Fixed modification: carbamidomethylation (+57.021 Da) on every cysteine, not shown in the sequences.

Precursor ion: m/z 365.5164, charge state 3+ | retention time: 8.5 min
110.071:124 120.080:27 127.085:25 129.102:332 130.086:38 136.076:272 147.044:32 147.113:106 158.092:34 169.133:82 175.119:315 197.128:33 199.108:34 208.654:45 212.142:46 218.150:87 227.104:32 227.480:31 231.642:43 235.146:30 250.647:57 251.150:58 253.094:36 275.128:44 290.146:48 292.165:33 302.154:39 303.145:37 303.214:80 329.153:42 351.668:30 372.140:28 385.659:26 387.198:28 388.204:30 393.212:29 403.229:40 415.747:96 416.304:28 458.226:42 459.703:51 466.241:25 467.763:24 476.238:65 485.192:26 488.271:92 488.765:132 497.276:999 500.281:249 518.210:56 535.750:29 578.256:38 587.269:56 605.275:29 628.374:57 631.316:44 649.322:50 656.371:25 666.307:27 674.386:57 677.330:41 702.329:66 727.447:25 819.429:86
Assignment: YKTPEEEAK
Assignment confidence: confident
Formula: C48H75N11O18; Calculated mass: 1093.5292 Da; Mass error: -1.6 ppm; Species: Bos taurus; Precursor neutral mass: 1093.527 Da; Residues whose order the peaks leave open: none
Peak identities:
110.071 124 n/a
120.080 27 n/a
127.085 25 n/a
129.102 332 y1-H2O
130.086 38 y1-NH3
136.076 272 imm. Y
147.044 32 n/a
147.113 106 y1
158.092 34 n/a
169.133 82 n/a
175.119 315 n/a
197.128 33 n/a
199.108 34 n/a
208.654 45 n/a
212.142 46 n/a
218.150 87 y2
227.104 32 n/a
227.480 31 n/a
231.642 43 n/a
235.146 30 n/a
250.647 57 n/a
251.150 58 n/a
253.094 36 n/a
275.128 44 n/a
290.146 48 n/a
292.165 33 b2
302.154 39 n/a
303.145 37 y5++
303.214 80 n/a
329.153 42 n/a
351.668 30 y6++
372.140 28 n/a
385.659 26 n/a
387.198 28 n/a
388.204 30 n/a
393.212 29 b3
403.229 40 n/a
415.747 96 n/a
416.304 28 n/a
458.226 42 y4-H2O
459.703 51 n/a
466.241 25 y8++
467.763 24 n/a
476.238 65 y4
485.192 26 n/a
488.271 92 n/a
488.765 132 n/a
497.276 999 n/a
500.281 249 n/a
518.210 56 n/a
535.750 29 n/a
578.256 38 n/a
587.269 56 y5-H2O
605.275 29 y5
628.374 57 n/a
631.316 44 n/a
649.322 50 n/a
656.371 25 n/a
666.307 27 n/a
674.386 57 n/a
677.330 41 n/a
702.329 66 y6
727.447 25 n/a
819.429 86 n/a

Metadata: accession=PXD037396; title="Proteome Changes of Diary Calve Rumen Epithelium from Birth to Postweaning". organism=Bos taurus. The sample: strain: Holstein; material: rumen epithelium. The sample was digested using trypsin. MS/MS on Q Exactive HF, fragmentation by HCD.